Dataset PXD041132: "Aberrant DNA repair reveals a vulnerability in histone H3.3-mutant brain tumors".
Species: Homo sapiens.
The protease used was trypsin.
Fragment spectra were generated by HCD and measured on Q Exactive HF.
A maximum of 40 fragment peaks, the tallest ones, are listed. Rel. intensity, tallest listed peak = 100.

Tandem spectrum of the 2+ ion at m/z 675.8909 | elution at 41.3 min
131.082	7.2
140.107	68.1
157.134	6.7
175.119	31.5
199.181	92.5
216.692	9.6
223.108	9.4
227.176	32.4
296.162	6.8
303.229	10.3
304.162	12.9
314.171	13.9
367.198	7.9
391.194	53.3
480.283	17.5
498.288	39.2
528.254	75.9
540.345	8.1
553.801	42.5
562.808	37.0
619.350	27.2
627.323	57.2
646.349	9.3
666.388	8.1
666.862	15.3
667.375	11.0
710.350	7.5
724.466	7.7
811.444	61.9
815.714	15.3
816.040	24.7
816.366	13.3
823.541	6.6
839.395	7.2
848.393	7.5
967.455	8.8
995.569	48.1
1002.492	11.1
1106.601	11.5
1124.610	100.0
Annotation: y1 +R 175.119; y2 +E 304.162; y3 +S 391.194; y4 +H 528.254; y5 +V 627.323; y6 +K(prop) 811.444; y7 +K(prop) 995.569; y7++ 498.288; y8 +E 1124.610; y8++ 562.808; y9++ +I 619.350; b2 +LI 227.176; b4 +EK(prop) 540.345; b5 +K(prop) 724.466; y8-H2O 1106.601; y8-H2O++ 553.801; a2 199.181; p-NH3++ 667.375; internal EK(prop)-H2O 296.162; internal EK(prop) 314.171
Call: LIEK(prop)K(prop)VHSER
Match probability: 90%
Modifications: propionylation on K4 and propionylation on K5; Elemental formula: C60H103N17O18; Calculated monoisotopic mass: 1349.7667 Da; Precursor error: +0.4 ppm; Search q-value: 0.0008; From protein: Serine/threonine-protein kinase VRK2 (VRK2, Q86Y07); Residues: 359-368; Organism: Homo sapiens; Measured neutral mass: 1349.767 Da